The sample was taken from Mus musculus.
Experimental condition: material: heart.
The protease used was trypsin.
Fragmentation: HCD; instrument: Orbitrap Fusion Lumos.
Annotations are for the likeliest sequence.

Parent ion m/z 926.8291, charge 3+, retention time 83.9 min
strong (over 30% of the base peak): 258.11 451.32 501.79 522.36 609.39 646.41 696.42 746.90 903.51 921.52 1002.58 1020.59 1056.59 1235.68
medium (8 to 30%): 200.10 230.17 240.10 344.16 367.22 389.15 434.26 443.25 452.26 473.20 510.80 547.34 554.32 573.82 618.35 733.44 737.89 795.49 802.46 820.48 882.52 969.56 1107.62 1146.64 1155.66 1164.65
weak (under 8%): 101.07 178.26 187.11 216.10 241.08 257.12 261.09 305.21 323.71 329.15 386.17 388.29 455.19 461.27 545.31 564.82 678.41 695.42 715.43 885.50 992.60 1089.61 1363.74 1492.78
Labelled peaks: 101.07 [imm(Q)]; 187.11 [VS internal]; 200.10 [AQ internal]; 216.10 [SGA internal]; 240.10 [QE-H2O internal]; 257.12 [GAQ internal]; 258.11 [QE internal]; 261.09 [EM internal]; 305.21 [tag ion]; 329.15 [AQE internal]; 344.16 [SGAQ internal]; 386.17 [GAQE internal]; 389.15 [QEM internal]; 434.26 [b_1]; 451.32 [y_1]; 522.36 [y_2]; 547.34 [b_2]; 609.39 [y_3]; 646.41 [b_3]; 678.41 [y_4-H2O]; 696.42 [y_4]; 715.43 [b_4-H2O]; 733.44 [b_4]; 795.49 [y_5]; 802.46 [b_5-H2O]; 820.48 [b_5]; 882.52 [y_6]; 903.51 [b_6-H2O]; 921.52 [b_6]; 969.56 [y_7]; 992.60 [a_7]; 1002.58 [b_7-H2O]; 1020.59 [b_7]; 1056.59 [y_8]; 1089.61 [b_8-H2O]; 1107.62 [b_8]; 1146.64 [b_9-H2O]; 1155.66 [y_9]; 1164.65 [b_9]; 1235.68 [b_10]; 1363.74 [b_11]; 1492.78 [b_12]
Suggested sequence: (+304.21)-ELVSSTVSGAQEMVSSSVSSAK(+304.21) - firm
Modified residues: a TMTpro tag on the N-terminus and a TMTpro tag on K22
Molecular formula: C104[13C]14H202N26[15N]4O43S
Monoisotopic mass: 2777.4614 Da
Matched intensity: 75%
Bond coverage: 21 of 21
Protein: Perilipin-3 (Plin3, Q9DBG5)
Location: 123-144
Organism: Mus musculus
Residues the ladder does not order: none